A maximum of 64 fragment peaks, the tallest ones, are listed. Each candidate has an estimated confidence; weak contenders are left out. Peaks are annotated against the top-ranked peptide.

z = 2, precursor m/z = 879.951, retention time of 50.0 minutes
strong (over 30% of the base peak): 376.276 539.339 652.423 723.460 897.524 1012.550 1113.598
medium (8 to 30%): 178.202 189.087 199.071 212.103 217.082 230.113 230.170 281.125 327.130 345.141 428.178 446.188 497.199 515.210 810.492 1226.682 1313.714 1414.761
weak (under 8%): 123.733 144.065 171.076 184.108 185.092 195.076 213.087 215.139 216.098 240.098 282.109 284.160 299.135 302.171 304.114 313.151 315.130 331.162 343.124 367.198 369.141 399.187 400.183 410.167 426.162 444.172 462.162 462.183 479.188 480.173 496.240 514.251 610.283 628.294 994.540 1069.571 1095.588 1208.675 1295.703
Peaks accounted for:
ion	m/z
y2	539.34
y8	1113.60
y1	376.28
y6	897.52
y3	652.42
y7	1012.55
y4	723.46
y5	810.49
whole tag	230.17
b2-H2O	199.07
y9	1226.68
b3-H2O	327.13
y10	1313.71
internal-TQ	230.11
internal-TQ-H2O	212.10
b2	217.08
b4-H2O	428.18
a2	189.09
y11	1414.76
b5-H2O	515.21
b4	446.19
b3	345.14
y8-H2O	1095.59
internal-TSI-H2O	284.16
y10-H2O	1295.70
b6-H2O	628.29
internal-TQT-H2O	313.15
internal-TQT	331.16
y7-H2O	994.54
internal-TSI	302.17
internal-TDS	304.11
internal-IT	215.14
y9-H2O	1208.68
Leading candidate: DTQTSITDSSAIYK[TMT6plex] (99%)
Modifications: a TMT 6/10/11-plex tag on K14 | Intensity explained: 81% | Bond coverage: 12 of 13 | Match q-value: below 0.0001 | Species: Mus musculus | Order not fixed by the main ion series: D1-T2

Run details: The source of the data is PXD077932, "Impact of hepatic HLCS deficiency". Organism: Mus musculus. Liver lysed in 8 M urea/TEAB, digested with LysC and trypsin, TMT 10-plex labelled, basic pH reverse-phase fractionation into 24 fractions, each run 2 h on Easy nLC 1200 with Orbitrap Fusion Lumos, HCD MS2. Recorded for this sample: run type: fraction series; material: liver; genotype: Hlcs floxed; time: 24 h fasted; tmt mix: eGFP-injected control and iCre-injected Hlcs liver knockout; fraction: 12. Enzyme used for proteolysis: trypsin. Instrument used: Orbitrap Fusion Lumos. Fragmentation used: HCD.